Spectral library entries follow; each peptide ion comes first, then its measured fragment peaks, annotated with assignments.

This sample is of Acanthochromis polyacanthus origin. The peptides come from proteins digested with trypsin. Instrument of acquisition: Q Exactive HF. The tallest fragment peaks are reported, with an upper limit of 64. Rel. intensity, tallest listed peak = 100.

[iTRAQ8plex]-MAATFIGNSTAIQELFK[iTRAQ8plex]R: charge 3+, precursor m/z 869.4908
101.071 5 immonium Q
104.053 4 immonium M
110.071 10
136.075 4
139.087 21
141.092 6
141.103 8
143.100 40
145.110 32
147.108 21
149.116 26
157.097 11
159.103 3
160.088 5
161.111 19
165.117 10
166.102 3
172.071 3
175.119 44 y1
201.183 100
203.183 11
205.190 48
219.193 58
221.194 5
223.200 29
244.127 4 int(AAT)
258.108 3
305.210 30 cleaved tag
373.186 4
404.281 4
408.255 14 a1
418.293 4
435.252 4
436.250 67 b1
451.313 6
461.190 3
479.287 3 a2
507.287 34 b2
550.321 4 a3
578.324 30 b3
607.415 5 y2
661.359 12 b4-H2O
679.366 19 b4
754.481 6 y3
808.428 10 b5-H2O
826.439 34 b5
867.568 17 y4
939.529 22 b6
996.582 19
998.563 4
1108.633 4
1111.567 3
1124.671 27 y6
1125.657 11
1194.638 3
1237.742 16 y7
1308.783 13 y8
1363.704 4
1410.799 5
1496.846 4 y10
1667.932 12 y12
1668.915 11
Confidence: 0.99

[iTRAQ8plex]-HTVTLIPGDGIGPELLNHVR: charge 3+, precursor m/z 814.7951
101.071 7
102.055 6 immonium E
110.072 52 immonium H
136.076 14
139.086 22
141.093 8
141.103 16
143.100 40
145.110 31
147.108 25
149.116 23
155.081 7
157.097 12
159.092 6
159.104 8
160.088 11
161.110 25
162.094 12
163.098 13
163.111 5
165.117 13
166.101 10
175.119 35 y1
187.089 7
188.110 5
201.183 100
203.184 18
205.190 42
219.194 71
221.194 13
223.201 28
270.108 6 int(PGD)
305.210 30
323.221 37
327.130 14 int(PGDG)
363.214 21 b4-H2O++
369.257 7
372.220 9 b4++
388.283 5
404.279 14
412.218 7
418.294 16
419.754 5 b5-H2O++
442.272 9 b1
451.317 27
525.292 6 y4
638.375 6 y5
725.417 5 b4-H2O
737.508 5
742.465 8
743.435 5 b4
751.450 5 y6
838.494 5
856.516 13 b5
969.601 12 b6
977.555 8 y8
978.542 5
1019.549 5
1034.577 18 y9
1068.569 5
1070.182 15
1147.652 8 y10
1473.794 9 y14
1474.772 7
Confidence: 0.99

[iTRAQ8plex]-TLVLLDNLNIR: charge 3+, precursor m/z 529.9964
101.071 15
102.055 14
104.053 16
112.088 19 immonium R-NH3
130.066 18
133.086 27
136.076 47
139.087 24
141.103 27
143.100 40
145.110 35
147.108 30
149.117 19
153.109 44
157.097 14
158.093 19 y1-NH3
159.091 23
159.104 18
160.088 62
161.110 37
162.095 24
163.098 65
163.111 12
165.118 22
166.102 39
175.119 100 y1
199.180 15
200.140 9
201.183 78
203.184 19
205.131 15
205.190 22
219.193 42
221.194 7
223.201 17
305.210 33 cleaved tag
322.187 15
362.231 23
374.232 9
376.245 13
388.247 49
392.243 13
402.246 22 y3
404.277 22
405.275 8
406.256 46 b1
418.294 75
451.317 49
493.841 18
501.332 18 b2-H2O
506.821 45
519.342 88 b2
548.796 36
566.798 27
590.415 14 a3
618.410 91 b3
629.373 43 y5
719.400 9
731.495 24 b4
741.380 15
744.398 72 y6
857.488 35 y7
970.562 18 y8
1023.550 18
Confidence: 0.99

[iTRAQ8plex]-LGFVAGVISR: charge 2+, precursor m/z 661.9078
112.087 8 immonium R-NH3
136.076 14
139.087 20
141.091 8
141.104 13
143.100 32
145.110 32
147.108 25
149.117 20
157.097 9
158.092 10 y1-NH3
159.092 12
160.088 6
161.111 15
165.117 9
175.119 46 y1
188.151 5
201.124 5
201.183 88
203.184 13
205.190 33
219.193 43
221.195 8
223.201 15
228.134 5 int(VAG)
245.124 12 y2-NH3
262.151 6 y2
305.210 28
352.200 7
358.209 6 y3-NH3
369.226 9
375.238 5 y3
376.247 6
390.300 13 a1
404.279 14
418.294 53 b1
451.316 21
475.316 15 b2
482.308 26
517.363 6
522.354 6
531.322 11 y5
594.385 8 a3
602.363 15 y6
604.360 4
622.390 12 b3
701.432 13 y7
721.449 6 b4
792.492 5 b5
824.379 7
840.386 5
848.496 13 y8
849.512 17 b6
905.521 74 y9
948.578 11 b7
1017.505 6
1018.606 100
1100.606 6
1104.623 16
1174.693 9
1175.680 5
1176.690 6
1178.710 17
1182.710 8
Confidence: 0.99

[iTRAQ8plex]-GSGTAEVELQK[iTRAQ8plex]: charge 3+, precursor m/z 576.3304
101.071 8 immonium Q
102.055 52 immonium E
110.072 6
139.087 11
141.103 20
143.099 40
145.110 39
147.108 24
149.116 24
157.097 6
158.093 6
160.088 15
161.110 6
163.098 7
165.117 5
175.089 7
175.119 37
197.129 18
201.087 9
201.183 89
205.190 26
212.929 11
219.194 65
221.194 8
223.201 22
229.118 11
242.150 8
305.211 38 cleaved tag
404.278 54
451.315 100 y1
561.365 6 y2-H2O
562.350 27 y2-NH3
579.374 11 y2
589.320 6 b4-H2O
607.332 23 b4
678.368 30 b5
692.456 11 y3
779.424 6
807.415 77 b6
846.465 30
847.450 25
848.440 9
906.479 18 b7
1035.517 27 b8
1036.533 7
Confidence: 0.99